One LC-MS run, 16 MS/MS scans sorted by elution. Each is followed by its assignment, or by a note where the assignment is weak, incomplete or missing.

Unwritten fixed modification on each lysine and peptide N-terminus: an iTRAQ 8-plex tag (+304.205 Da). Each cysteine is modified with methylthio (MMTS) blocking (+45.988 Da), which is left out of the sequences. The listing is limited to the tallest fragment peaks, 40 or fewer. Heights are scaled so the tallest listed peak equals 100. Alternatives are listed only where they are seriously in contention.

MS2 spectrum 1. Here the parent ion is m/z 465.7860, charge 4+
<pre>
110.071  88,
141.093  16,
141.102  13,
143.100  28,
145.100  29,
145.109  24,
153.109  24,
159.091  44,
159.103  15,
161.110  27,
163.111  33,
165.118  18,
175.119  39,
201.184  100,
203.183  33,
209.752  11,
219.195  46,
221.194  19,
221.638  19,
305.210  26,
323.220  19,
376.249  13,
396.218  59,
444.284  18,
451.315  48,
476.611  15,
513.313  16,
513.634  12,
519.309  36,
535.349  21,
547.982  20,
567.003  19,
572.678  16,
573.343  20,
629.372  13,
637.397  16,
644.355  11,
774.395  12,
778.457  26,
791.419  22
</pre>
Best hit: RNTDKWK
Reliability: 50%
Ion assignments:
ion	m/z
y1 +K	451.315
y2 +W	637.397
y3++ +K	535.349
b4	791.419
b4++	396.218
b4-NH3	774.395
W immonium	159.091
whole tag	305.210

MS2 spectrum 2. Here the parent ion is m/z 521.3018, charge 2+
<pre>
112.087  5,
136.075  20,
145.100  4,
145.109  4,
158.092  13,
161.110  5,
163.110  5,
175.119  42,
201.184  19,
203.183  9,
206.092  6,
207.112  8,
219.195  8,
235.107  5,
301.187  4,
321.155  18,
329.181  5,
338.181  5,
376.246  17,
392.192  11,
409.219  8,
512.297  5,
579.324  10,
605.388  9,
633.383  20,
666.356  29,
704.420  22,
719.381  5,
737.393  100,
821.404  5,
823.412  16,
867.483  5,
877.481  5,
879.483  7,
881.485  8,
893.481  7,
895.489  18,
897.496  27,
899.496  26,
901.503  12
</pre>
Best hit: ASGIAYR
Reliability: 80%
Ion assignments:
ion	m/z
y1 +R	175.119
y2 +Y	338.181
y3 +A	409.219
y5 +GI	579.324
y6 +S	666.356
b1 +A	376.246
b4 +SGI	633.383
b5 +A	704.420
b6 +Y	867.483
y1-NH3	158.092
y2-NH3	321.155
y3-NH3	392.192
a4	605.388
p-H2O++	512.297
int(AY-CO)	207.112
int(AY)	235.107
int(SGIA)	329.181
R-NH3 immonium	112.087
Y immonium	136.075

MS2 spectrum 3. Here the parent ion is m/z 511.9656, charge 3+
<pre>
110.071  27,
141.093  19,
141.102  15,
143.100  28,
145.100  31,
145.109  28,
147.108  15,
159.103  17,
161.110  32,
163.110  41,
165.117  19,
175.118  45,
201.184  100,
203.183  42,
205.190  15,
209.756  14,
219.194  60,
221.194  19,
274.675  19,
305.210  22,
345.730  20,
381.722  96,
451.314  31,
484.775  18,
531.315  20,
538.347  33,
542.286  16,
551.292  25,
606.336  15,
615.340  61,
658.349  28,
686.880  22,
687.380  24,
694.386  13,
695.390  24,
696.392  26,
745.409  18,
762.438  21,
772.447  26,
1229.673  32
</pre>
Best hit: no confident match

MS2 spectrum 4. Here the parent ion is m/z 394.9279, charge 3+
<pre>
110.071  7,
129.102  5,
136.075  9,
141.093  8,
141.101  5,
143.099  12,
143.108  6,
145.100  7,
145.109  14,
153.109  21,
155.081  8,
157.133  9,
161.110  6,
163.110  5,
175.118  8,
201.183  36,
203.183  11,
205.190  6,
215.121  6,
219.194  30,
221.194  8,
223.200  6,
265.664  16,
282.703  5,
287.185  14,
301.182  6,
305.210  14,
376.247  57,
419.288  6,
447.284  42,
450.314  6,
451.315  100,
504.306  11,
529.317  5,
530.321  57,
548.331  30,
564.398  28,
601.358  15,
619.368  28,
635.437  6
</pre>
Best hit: none found

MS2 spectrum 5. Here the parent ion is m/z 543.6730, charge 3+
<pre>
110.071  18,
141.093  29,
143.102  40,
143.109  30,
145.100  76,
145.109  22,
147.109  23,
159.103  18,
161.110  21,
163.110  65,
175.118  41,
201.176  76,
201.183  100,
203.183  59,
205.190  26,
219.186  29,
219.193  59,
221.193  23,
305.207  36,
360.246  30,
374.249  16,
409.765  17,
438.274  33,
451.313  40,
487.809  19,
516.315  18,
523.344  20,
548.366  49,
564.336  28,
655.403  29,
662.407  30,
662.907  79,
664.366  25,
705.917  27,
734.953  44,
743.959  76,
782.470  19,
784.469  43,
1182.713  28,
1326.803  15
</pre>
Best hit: TKEGGPK
Reliability: 60%
Ion assignments:
ion	m/z
y1 +K	451.313
y2 +P	548.366
y4 +GG	662.407

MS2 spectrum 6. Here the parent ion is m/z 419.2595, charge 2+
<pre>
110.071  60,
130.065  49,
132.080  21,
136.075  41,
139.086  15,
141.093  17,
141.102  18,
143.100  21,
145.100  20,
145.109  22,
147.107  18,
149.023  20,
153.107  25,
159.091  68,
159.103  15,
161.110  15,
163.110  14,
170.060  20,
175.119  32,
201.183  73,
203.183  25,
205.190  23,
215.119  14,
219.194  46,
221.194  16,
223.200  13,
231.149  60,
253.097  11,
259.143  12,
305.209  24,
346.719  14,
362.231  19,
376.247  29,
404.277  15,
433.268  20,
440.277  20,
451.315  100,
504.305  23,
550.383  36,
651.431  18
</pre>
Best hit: unidentified

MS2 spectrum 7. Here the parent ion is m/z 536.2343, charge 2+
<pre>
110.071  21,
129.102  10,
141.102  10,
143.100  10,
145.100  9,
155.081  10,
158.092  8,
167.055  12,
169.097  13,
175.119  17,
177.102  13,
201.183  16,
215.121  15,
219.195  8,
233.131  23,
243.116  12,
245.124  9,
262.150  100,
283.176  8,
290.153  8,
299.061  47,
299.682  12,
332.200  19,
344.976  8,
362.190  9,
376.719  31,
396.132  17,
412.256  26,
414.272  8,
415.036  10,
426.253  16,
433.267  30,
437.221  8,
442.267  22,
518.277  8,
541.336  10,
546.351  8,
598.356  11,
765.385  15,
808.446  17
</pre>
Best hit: unidentified

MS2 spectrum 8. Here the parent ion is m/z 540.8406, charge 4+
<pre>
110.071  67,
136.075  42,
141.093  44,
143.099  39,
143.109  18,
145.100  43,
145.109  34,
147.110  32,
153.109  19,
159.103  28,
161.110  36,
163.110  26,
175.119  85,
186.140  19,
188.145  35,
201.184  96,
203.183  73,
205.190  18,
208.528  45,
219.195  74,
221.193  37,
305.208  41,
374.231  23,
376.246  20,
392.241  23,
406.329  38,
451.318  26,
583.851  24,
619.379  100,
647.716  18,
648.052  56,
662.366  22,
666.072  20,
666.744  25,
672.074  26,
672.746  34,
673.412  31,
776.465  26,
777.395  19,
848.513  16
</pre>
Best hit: SIGKGFQGGIKR
Reliability: 35%
Ion assignments:
ion	m/z
y1 +R	175.119
y8++	583.851
b1 +S	392.241

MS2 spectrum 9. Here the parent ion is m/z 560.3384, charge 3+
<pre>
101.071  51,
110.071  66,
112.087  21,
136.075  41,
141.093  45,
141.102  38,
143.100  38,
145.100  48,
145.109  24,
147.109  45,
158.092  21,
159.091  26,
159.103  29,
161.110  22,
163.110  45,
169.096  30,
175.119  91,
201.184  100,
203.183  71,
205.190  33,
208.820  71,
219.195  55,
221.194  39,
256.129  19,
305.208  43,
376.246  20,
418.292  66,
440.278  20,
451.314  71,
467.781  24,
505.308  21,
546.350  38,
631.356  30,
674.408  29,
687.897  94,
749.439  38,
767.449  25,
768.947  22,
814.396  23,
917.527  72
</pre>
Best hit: LQQAPAPLRQPR
Reliability: 85%
Error: -0.7 ppm; Bond coverage: 5 of 11; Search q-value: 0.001
Ion assignments:
ion	m/z
y1 +R	175.119
y8++	467.781
y11++ +QQA	631.356
b1 +L	418.292
b2 +Q	546.350
b3 +Q	674.408
y1-NH3	158.092
y6-NH3	749.439
y8-NH3	917.527
Q immonium	101.071
R-NH3 immonium	112.087
whole tag	305.208

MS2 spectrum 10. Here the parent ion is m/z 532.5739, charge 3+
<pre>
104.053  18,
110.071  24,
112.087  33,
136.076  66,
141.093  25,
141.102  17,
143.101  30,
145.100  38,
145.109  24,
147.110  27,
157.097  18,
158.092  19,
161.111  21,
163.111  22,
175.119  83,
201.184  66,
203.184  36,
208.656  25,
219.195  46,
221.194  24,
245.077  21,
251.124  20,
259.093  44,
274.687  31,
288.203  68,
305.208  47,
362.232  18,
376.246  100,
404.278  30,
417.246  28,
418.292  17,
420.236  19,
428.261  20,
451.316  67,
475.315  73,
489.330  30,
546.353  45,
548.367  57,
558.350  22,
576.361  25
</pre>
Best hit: no reliable match

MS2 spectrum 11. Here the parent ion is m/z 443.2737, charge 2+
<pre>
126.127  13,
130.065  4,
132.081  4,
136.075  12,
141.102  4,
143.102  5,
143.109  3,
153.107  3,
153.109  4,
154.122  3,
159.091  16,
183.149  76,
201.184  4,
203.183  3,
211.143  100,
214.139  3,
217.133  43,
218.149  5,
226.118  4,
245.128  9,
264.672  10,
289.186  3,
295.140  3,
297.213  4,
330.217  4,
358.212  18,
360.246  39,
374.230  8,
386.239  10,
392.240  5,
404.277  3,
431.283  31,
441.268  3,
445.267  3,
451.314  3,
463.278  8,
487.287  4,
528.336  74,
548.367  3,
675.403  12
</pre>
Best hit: unidentified

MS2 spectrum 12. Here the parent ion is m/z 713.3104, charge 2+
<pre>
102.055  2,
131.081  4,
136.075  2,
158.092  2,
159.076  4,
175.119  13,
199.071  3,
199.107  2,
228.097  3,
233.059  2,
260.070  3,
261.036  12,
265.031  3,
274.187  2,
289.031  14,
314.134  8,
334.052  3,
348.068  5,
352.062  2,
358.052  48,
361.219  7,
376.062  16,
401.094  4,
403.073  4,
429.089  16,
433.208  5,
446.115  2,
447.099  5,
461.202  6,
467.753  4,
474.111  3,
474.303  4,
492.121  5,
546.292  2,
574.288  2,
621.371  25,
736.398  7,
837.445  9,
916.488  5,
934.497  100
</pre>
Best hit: no peptide assigned

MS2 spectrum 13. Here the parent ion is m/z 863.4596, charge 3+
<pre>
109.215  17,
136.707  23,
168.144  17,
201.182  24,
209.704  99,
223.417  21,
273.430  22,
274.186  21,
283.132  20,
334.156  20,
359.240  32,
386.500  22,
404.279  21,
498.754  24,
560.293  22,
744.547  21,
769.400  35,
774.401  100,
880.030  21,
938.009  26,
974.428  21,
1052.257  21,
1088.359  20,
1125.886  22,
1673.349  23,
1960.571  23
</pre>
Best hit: no peptide assigned

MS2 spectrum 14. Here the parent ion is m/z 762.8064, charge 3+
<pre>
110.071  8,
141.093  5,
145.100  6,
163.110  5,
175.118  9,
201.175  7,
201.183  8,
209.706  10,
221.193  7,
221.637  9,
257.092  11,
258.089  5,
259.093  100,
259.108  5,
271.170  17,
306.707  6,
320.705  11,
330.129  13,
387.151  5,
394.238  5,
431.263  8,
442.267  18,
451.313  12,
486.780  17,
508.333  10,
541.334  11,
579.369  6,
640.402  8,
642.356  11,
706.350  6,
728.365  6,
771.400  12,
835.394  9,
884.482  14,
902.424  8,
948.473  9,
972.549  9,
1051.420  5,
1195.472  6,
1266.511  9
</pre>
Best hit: HVVVGLTKSVALELGR
Reliability: 25%
Ion assignments:
ion	m/z
y1 +R	175.118
b1 +H	442.267
b1++	221.637
b2 +V	541.334
b2++	271.170
b3 +V	640.402
b3++	320.705
H immonium	110.071

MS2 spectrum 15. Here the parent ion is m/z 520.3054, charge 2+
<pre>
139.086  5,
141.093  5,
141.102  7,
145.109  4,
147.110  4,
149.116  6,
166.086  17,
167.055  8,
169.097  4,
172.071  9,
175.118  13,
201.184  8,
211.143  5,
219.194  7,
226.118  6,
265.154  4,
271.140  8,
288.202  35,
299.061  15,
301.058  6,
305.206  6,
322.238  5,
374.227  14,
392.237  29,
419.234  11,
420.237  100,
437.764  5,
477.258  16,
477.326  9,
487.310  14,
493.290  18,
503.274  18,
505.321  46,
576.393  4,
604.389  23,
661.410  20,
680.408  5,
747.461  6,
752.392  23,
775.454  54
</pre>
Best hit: unidentified

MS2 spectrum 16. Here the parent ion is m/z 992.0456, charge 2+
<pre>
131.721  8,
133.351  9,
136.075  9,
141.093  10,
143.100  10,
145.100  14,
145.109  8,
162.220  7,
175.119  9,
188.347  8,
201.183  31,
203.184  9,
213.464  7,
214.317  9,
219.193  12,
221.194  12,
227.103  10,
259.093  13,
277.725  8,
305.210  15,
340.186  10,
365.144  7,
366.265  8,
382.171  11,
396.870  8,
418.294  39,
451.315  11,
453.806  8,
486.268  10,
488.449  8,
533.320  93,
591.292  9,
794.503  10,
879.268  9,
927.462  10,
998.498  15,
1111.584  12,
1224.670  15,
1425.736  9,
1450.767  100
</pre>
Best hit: LDPELIAGFTVQYGR
Reliability: 95%
Error: -0.7 ppm; Bond coverage: 7 of 14; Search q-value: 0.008
Ion assignments:
ion	m/z
y1 +R	175.119
y8	927.462
y9 +A	998.498
y10 +I	1111.584
y11 +L	1224.670
y13 +PE	1450.767
b1 +L	418.294
b2 +D	533.320
int(PE)	227.103
int(PEL)	340.186
Y immonium	136.075
whole tag	305.210

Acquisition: This sample is of Triticum aestivum origin. Near-isogenic wheat lines differing at the drought tolerance QTL qDSI.4B.1 on chromosome 4BS (tolerant versus susceptible isolines) were grown under well-watered or drought stress conditions, and flag leaves were sampled 7 days after anthesis. Leaf proteomes were compared by iTRAQ 8-plex labelling to find proteins behind the tolerance, with three biological replicates. Enzyme: trypsin. Measured on Q Exactive HF.